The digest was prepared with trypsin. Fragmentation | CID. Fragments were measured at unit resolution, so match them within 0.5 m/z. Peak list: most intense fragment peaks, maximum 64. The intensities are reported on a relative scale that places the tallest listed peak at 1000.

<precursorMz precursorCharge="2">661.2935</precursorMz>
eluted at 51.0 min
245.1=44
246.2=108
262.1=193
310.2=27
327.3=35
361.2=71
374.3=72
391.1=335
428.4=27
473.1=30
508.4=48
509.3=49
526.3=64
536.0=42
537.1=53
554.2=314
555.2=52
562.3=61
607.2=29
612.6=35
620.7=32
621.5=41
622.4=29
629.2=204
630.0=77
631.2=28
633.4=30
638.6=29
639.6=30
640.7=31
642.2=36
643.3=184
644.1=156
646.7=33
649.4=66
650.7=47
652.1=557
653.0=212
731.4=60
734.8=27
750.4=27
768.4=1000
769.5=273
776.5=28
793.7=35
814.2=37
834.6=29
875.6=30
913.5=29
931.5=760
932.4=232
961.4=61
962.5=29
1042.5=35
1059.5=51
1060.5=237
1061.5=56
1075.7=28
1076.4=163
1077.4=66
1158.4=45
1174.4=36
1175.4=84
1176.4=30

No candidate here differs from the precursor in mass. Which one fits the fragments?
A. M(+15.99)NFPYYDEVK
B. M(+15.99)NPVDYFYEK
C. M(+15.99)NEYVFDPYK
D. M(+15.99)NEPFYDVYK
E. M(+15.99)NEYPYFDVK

Candidate E: M(+15.99)NEYPYFDVK. b and y ions with a match: 9 for A, 4 for B, 10 for C, 9 for D and 14 for E.

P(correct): 0.99
Fragment annotation:
m/z 246.2: y2
m/z 361.2: y3
m/z 508.4: y4
m/z 768.4: y6
m/z 931.5: y7
m/z 1060.5: y8
m/z 262.1: b2
m/z 391.1: b3
m/z 554.2: b4
m/z 814.2: b6
m/z 961.4: b7
m/z 1076.4: b8
m/z 1175.4: b9
m/z 750.4: y6-H2O
m/z 913.5: y7-H2O
m/z 1042.5: y8-H2O
m/z 245.1: b2-NH3
m/z 537.1: b4-NH3
m/z 1158.4: b9-NH3
m/z 526.3: a4
m/z 652.1: precursor-H2O++
m/z 555.2: b4 isotope
m/z 769.5: y6 isotope
m/z 932.4: y7 isotope
m/z 962.5: b7 isotope
m/z 1061.5: y8 isotope
m/z 1077.4: b8 isotope
m/z 1176.4: b9 isotope